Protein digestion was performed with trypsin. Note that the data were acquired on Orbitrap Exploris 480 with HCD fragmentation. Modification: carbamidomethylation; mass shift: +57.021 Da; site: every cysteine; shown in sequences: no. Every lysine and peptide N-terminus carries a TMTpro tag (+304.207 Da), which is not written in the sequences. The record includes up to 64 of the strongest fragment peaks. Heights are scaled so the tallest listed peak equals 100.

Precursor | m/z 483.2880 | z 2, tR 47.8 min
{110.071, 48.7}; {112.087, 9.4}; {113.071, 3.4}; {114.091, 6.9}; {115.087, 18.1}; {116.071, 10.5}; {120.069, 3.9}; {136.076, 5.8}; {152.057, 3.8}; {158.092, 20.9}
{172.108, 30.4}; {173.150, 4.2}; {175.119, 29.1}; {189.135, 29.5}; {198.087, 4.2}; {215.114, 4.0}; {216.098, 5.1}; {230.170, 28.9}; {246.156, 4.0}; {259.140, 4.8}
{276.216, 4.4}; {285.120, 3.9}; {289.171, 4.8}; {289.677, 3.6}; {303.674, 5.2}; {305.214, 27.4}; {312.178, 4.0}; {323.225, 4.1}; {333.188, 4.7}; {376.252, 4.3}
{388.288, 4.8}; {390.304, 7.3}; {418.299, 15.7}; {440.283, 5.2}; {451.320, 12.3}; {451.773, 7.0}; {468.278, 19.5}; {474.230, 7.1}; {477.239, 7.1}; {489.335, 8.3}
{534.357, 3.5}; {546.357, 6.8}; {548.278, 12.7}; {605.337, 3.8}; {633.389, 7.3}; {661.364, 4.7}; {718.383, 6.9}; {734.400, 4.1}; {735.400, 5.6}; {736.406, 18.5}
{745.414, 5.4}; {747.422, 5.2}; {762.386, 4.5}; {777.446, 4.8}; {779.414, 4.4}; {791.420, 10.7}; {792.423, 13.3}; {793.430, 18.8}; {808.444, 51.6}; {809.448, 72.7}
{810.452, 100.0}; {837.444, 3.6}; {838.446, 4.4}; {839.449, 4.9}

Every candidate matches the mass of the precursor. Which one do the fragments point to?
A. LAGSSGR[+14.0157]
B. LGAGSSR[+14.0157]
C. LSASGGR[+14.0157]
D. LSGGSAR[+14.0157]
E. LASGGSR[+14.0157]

A. b and y ions that find a matching peak: 10 for A, 5 for B, 5 for C, 4 for D and 8 for E.

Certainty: fairly confident
Peaks accounted for: 172.108 y1-NH3; 189.135 y1; 246.156 y2; 305.214 cleaved tag; 333.188 y3; 390.304 a1; 418.299 b1; 477.239 y5; 489.335 b2; 546.357 b3; 548.278 y6; 633.389 b4; 777.446 b6